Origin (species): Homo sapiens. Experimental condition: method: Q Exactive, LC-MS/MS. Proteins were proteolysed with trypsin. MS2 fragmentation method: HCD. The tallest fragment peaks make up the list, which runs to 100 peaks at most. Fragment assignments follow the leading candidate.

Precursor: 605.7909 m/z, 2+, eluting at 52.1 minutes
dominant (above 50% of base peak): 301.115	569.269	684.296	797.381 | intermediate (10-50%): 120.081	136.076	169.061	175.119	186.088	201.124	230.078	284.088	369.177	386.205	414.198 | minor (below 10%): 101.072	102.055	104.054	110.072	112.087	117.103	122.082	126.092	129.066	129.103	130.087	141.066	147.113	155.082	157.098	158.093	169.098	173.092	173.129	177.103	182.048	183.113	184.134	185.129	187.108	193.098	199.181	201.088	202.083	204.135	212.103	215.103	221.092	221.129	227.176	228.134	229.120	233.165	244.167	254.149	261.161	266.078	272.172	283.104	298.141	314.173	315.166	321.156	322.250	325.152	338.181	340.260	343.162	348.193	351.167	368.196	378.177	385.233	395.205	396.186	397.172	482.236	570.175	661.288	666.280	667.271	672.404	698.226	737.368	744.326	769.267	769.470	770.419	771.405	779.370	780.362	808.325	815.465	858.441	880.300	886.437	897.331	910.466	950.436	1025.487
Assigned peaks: 175.119 [y(1) +R], 338.181 [y(2) +Y], 395.205 [y(3) +G], 482.236 [y(4) +S], 569.269 [y(5) +S], 684.296 [y(6) +N(+0.98)], 797.381 [y(7) +I], 910.466 [y(8) +I], 1025.487 [y(9) +D], 186.088 [b(2) +AN], 301.115 [b(3) +D], 414.198 [b(4) +I], 321.156 [y(2)-NH3], 378.177 [y(3)-NH3], 666.280 [y(6)-H2O], 667.271 [y(6)-NH3], 779.370 [y(7)-H2O], 169.061 [b(2)-NH3], 283.104 [b(3)-H2O], 284.088 [b(3)-NH3], 396.186 [b(4)-H2O], 397.172 [b(4)-NH3], 158.093 [a(2)], 386.205 [a(4)], 193.098 [int GY-CO], 199.181 [int II-CO], 201.124 [int DI-CO], 202.083 [int ND-CO], 221.092 [int GY], 227.176 [int II], 229.120 [int DI], 230.078 [int ND], 343.162 [int NDI], 112.087 [imm. R-NH3], 136.076 [imm. Y]
Leading candidate: ANDIIN(+0.98)SSGYR
Estimated probability: 0.99
Modified residues: deamidation on N6
Formula: C50H79N15O20
Explained intensity: 69%
Backbone bonds with an ion: 9 of 10
Protein match: Acyl-coenzyme A synthetase ACSM2A, mitochondrial (ACSM2A, Q08AH3)
Residues: 462-472